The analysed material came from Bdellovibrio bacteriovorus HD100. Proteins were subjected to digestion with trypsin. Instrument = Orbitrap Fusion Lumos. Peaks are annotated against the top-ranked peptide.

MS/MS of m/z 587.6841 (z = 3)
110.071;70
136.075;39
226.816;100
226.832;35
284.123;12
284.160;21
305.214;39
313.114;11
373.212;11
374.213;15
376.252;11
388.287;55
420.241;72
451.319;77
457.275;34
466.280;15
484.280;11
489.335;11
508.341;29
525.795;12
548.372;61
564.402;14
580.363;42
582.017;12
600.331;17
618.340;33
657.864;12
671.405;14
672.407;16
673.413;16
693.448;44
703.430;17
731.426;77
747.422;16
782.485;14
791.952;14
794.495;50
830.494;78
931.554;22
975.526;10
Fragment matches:
  451.319 y(1) +K[+304.2071]
  580.363 y(2) +E
  693.448 y(3) +L
  794.495 y(4) +T
  931.554 y(5) +H
  466.280 y(5)^2
  671.405 y(9)^2
  420.241 b(1) +[+304.2071]-D
  618.340 b(3) +PT
  731.426 b(4) +L
  830.494 b(5) +V
  484.280 b(6)^2 +H
  457.275 y(5)-18^2
  600.331 b(3)-18
  525.795 b(7)-18^2
  703.430 a(4)
  110.071 immonium H
  305.214 cleaved tag
Best candidate: [+304.2071]-DPTLVHTLEK[+304.2071]
Match confidence: very strong
Modifications: a TMTpro tag on the N-terminus and a TMTpro tag on K10
Intensity explained: 58%
Bond coverage: 8 of 9
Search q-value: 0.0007
Observed mass: 1760.030 Da